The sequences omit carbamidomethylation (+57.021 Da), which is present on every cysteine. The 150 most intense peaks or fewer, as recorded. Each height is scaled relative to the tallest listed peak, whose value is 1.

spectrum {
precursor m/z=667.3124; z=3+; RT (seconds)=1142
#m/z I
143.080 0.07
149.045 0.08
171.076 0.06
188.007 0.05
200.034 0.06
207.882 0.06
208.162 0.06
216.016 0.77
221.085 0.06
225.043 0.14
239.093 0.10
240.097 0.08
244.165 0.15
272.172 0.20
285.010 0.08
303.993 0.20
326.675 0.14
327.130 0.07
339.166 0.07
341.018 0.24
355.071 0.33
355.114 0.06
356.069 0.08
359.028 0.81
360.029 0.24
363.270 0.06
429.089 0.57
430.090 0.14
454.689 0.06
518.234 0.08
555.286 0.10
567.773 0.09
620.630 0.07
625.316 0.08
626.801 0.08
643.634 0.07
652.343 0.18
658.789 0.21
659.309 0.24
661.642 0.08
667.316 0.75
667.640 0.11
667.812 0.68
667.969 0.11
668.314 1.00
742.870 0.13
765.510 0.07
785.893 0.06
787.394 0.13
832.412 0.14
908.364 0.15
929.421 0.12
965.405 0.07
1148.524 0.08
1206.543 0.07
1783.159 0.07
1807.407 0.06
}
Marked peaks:
272.172 y2 +PR
555.286 y5 +PGE
652.343 y6 +P
326.675 y6++
625.316 y11++
785.893 y14++ +SPH
929.421 y17++ +GDD
643.634 y18+++ +A
143.080 b2 +AA
518.234 b10++
661.642 prec-NH3+++
667.316 prec+++
Likeliest peptide: AAGDDSPHRQPSEPPGEPR
Confidence in the match: 90%
Formula: C82H126N28O31
Calculated mass: 1998.9144 Da
Bond coverage: 8 of 18
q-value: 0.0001
From protein: Myelin expression factor 2 (MYEF2, A0A3Q1LY89)
Neutral mass: 1998.915 Da

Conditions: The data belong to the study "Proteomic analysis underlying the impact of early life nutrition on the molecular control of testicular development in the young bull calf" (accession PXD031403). The material is from Bos taurus. Holstein bull calves were fed a high or moderate plane of nutrition for the first 12 weeks of life. Testes parenchyma proteomes were compared to see how early life nutrition affects testicular development. Proteins were cut into peptides with trypsin. Setup: Q Exactive, HCD.